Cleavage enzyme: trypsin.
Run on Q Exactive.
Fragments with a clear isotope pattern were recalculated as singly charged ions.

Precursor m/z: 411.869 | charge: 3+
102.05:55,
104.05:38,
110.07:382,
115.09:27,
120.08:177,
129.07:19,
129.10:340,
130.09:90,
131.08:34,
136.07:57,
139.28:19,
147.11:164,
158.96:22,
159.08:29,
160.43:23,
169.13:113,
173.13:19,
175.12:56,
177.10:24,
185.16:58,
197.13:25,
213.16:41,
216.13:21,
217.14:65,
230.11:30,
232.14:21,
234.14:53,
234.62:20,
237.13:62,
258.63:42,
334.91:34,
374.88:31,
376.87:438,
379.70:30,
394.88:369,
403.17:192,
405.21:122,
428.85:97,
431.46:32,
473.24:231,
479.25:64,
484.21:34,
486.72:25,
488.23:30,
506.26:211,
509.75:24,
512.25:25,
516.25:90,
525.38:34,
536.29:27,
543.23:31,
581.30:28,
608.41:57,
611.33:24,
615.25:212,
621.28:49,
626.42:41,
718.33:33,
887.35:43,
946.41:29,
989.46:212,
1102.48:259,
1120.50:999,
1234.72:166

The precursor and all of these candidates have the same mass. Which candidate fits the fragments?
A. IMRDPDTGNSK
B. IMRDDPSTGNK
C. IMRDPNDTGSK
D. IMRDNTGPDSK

Answer: A

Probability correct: 99%
Peak identities: 1120.50 -> y10+, 129.10 -> y1-H2O+, 1102.48 -> y10-H2O+, 989.46 -> y9+, 506.26 -> y5+, 403.17 -> MRD internal, 147.11 -> y1+, 405.21 -> y4+, 130.09 -> y1-NH3+, 516.25 -> b4+, 217.14 -> a2+, 234.14 -> y2+, 621.28 -> y6+, 258.63 -> b4++, 104.05 -> M immonium, 484.21 -> RDPD internal, 718.33 -> y7+, 486.72 -> y9-NH3++, 216.13 -> y2-H2O+